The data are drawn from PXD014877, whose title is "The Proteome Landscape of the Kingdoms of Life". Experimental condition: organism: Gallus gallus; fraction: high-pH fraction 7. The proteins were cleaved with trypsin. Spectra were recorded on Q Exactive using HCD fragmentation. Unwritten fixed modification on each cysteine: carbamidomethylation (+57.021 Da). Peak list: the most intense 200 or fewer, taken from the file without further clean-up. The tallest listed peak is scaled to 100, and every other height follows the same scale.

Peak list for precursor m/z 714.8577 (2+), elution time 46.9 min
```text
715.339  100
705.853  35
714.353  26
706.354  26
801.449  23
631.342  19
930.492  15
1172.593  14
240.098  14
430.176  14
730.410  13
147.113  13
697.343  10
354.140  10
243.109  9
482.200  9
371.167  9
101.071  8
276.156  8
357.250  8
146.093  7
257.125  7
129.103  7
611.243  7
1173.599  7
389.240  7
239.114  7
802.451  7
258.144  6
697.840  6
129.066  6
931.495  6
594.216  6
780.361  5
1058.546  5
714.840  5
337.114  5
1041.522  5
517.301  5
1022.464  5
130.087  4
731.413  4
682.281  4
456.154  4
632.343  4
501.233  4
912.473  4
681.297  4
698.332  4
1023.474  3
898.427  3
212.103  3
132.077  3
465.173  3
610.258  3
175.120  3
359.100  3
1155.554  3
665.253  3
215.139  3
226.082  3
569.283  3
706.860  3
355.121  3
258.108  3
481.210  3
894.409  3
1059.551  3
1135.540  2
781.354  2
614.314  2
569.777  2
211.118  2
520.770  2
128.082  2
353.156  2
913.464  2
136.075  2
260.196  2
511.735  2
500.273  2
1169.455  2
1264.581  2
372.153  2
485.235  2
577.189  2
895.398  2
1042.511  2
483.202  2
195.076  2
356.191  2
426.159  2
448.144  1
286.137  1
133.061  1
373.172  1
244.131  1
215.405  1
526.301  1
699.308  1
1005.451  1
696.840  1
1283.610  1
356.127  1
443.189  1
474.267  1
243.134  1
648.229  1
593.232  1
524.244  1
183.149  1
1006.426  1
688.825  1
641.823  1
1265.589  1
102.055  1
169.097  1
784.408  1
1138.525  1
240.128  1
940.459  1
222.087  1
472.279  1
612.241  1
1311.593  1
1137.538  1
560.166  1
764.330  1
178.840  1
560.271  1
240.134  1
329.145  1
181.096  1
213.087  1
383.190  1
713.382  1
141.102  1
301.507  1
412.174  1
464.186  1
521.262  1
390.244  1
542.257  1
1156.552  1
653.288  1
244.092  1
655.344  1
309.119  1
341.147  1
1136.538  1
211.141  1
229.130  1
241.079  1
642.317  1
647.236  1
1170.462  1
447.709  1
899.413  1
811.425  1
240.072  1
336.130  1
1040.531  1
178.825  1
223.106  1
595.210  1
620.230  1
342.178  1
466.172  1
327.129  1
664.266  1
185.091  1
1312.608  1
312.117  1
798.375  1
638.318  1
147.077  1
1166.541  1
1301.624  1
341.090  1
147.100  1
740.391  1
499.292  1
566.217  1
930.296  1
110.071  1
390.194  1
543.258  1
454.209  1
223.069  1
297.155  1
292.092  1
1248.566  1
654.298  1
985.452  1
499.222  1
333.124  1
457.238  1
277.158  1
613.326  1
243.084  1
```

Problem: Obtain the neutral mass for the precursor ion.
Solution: The m/z less the proton mass (1.00728), all multiplied by 2, is 1427.701 Da.

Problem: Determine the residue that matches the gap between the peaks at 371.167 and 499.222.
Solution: The gap is 128.055, which matches glutamine (Q), residue mass 128.059.

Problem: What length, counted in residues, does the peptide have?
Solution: The peptide is 12 residues long.

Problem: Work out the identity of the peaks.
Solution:
y(1) +K 147.113
y(2) +E 276.156
y(3) +L 389.240
y(4) +Q 517.301
y(5) +N 631.342
y(6) +V 730.410
y(7) +A 801.449
y(8) +E 930.492
y(9) +Q 1058.546
y(10) +N 1172.593
b(2) +QQ 257.125
b(3) +N 371.167
b(4) +Q 499.222
b(6) +EA 699.308
b(7) +V 798.375
y(1)-H2O 129.103
y(1)-NH3 130.087
y(2)-H2O 258.144
y(4)-H2O 499.292
y(4)-NH3 500.273
y(5)-H2O 613.326
y(5)-NH3 614.314
y(8)-H2O 912.473
y(8)-NH3 913.464
y(8)-NH3 2+ 457.238
y(9)-H2O 1040.531
y(9)-NH3 1041.522
y(9)-H2O 2+ 520.770
y(9)-NH3 2+ 521.262
y(11)-H2O 2+ 641.823
b(2)-H2O 239.114
b(2)-NH3 240.098
b(3)-H2O 353.156
b(3)-NH3 354.140
b(4)-NH3 482.200
b(5)-H2O 610.258
b(5)-NH3 611.243
b(6)-H2O 681.297
b(6)-NH3 682.281
b(7)-H2O 780.361
b(7)-NH3 781.354
b(8)-H2O 894.409
b(8)-NH3 895.398
b(9)-H2O 1022.464
a(1) 101.071
a(2) 229.130
precursor-H2O 2+ 705.853
int. LE-CO 215.139
int. QN 243.109
int. LE 243.134
int. QE 258.108
int. QEA 329.145
int. VNQ 342.178
int. NQL 356.191
int. NQE 372.153
int. NQEA 443.189
int. NQLE 485.235
Imm-E 102.055
y(2) 13C 277.158
y(3) 13C 390.244
b(4)-NH3 13C 483.202
b(5)-NH3 13C 612.241
y(5) 13C 632.343
precursor-H2O 2+ 13C 706.354
precursor-H2O 2+ 13C2 706.860
y(6) 13C 731.413
y(7) 13C 802.451
y(8) 13C 931.495
b(9)-H2O 13C 1023.474
y(9) 13C 1059.551
y(10) 13C 1173.599

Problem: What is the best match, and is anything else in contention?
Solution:
- QQNQEAVNQLEK [99%]